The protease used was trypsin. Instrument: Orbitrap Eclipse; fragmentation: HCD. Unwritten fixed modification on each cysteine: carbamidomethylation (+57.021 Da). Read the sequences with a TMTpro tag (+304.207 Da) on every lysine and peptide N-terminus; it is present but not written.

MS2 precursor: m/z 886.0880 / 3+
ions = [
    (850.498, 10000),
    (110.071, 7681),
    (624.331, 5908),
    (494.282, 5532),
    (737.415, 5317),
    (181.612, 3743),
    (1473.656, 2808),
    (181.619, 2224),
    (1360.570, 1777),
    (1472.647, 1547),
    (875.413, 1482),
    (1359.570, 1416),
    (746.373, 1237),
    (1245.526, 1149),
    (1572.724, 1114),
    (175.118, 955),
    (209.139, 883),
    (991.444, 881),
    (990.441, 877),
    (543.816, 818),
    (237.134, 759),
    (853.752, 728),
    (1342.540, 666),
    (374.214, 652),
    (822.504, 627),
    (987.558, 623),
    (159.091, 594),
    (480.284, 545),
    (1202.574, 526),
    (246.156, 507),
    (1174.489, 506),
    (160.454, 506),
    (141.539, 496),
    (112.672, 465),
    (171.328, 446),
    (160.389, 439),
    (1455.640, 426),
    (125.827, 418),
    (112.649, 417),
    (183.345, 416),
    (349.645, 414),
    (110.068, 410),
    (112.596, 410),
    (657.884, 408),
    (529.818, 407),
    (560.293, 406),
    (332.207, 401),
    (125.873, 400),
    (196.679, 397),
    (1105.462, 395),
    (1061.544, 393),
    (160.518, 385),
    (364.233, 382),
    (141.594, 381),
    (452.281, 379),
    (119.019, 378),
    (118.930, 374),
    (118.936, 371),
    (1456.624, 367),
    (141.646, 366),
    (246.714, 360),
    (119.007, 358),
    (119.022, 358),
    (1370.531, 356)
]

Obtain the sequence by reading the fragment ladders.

Converting the precursor at m/z 886.0880 (3+) to neutral mass gives 2655.242 Da.

y ladder as read from the C-terminus, with water plus a proton (19.018) as the base:
y1 175.118: +156.100 = R
y2 246.156: +71.038 = A
y3 374.214: +128.058 = Q
y4 560.293: +186.079 = W
y5 746.373: +186.080 = W
y6 875.413: +129.040 = E
y7 990.441: +115.028 = D
y8 1105.462: +115.021 = D
From the last y ion to the intact peptide (MH+): 1550.79 = an open gap

b series, read from the N-terminus, starting from a proton (1.007):
b1 452.281: +451.274 = F with the terminal +304.21
b3 624.331: +172.050 = a gap consistent with D + G
b4 737.415: +113.084 = L/I
b5 850.498: +113.083 = L/I
b6 987.558: +137.060 = H

The complement of y 1105.462 lies 564.24 from b 987.558: an open gap

The steps fix F[172.050]LLH[564.24]DDEWWQAR, where a mass stands for residues that they leave open. Leu and Ile weigh the same, so both are written L.

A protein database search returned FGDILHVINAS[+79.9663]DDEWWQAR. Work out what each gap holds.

The gap of 172.050 is GD, calculated 172.048.
The gap of 564.24 is VINAS[+79.9663], calculated 564.231.
Its calculated mass is 2655.244 Da, and the precursor gives 2655.242.

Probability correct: 99%
Annotated peaks: 110.071 [H immonium], 159.091 [W immonium], 175.118 [y1], 209.139 [internal HV-CO], 237.134 [internal HV], 246.156 [y2], 364.233 [internal ILH], 374.214 [y3], 452.281 [b1], 494.282 [b6²⁺], 543.816 [b7²⁺], 560.293 [y4], 624.331 [b3], 737.415 [b4], 746.373 [y5], 822.504 [a5], 850.498 [b5], 875.413 [y6], 987.558 [b6], 990.441 [y7], 991.444 [y7 M+1], 1105.462 [y8], 1174.489 [y9-H3PO4], 1245.526 [y10-H3PO4], 1359.570 [y11-H3PO4], 1360.570 [y11-H3PO4 M+1], 1472.647 [y12-H3PO4]